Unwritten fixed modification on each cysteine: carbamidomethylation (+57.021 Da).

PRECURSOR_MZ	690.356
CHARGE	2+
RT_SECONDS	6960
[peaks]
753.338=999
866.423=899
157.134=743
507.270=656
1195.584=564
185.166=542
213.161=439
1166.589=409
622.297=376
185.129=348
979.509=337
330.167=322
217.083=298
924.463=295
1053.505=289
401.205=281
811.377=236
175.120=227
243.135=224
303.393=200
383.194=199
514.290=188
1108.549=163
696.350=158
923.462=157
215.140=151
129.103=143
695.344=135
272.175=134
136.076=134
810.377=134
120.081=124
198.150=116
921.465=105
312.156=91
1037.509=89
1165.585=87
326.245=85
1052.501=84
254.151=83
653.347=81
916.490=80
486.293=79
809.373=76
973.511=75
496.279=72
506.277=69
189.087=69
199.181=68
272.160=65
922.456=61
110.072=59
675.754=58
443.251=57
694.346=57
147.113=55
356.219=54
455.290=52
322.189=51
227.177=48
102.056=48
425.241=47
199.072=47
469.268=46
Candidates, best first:
1. AISELIMDGQFR	99%
PTMs: none | Calculated monoisotopic mass: 1378.6915 Da | Matched intensity: 62% | Bond coverage: 9 of 11 | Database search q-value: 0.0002 | Protein match: FAD-dependent oxidoreductase domain-containing protein 1 homolog (l(2)37Bb, Q9VJ10) | Residues: 478-489 | Protein's organism: Drosophila melanogaster | Neutral mass: 1378.697 Da | Residues whose order the peaks leave open: A1-I2, G9-Q10
Identified fragments: 175.120 -> y1, 322.189 -> y2, 507.270 -> y4, 622.297 -> y5, 753.338 -> y6, 866.423 -> y7, 979.509 -> y8, 1108.549 -> y9, 1195.584 -> y10, 185.129 -> b2, 272.160 -> b3, 401.205 -> b4, 514.290 -> b5, 254.151 -> b3-H2O, 383.194 -> b4-H2O, 496.279 -> b5-H2O, 157.134 -> a2, 486.293 -> a5, 189.087 -> int(SE-CO), 199.072 -> int(SE-H2O), 199.181 -> int(LI-CO), 215.140 -> int(EL-CO), 217.083 -> int(SE), 227.177 -> int(LI), 243.135 -> int(EL), 312.156 -> int(ISE-H2O), 330.167 -> int(ISE), 356.219 -> int(ELI), 443.251 -> int(ISEL), 102.056 -> imm(E), 120.081 -> imm(F)

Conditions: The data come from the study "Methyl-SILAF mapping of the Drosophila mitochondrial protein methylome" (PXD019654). Organism of origin: Drosophila melanogaster. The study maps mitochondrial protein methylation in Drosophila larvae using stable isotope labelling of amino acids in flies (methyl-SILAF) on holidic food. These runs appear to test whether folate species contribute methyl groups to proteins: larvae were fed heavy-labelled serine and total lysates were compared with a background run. Cleavage enzyme: trypsin. Fragmentation mode: HCD.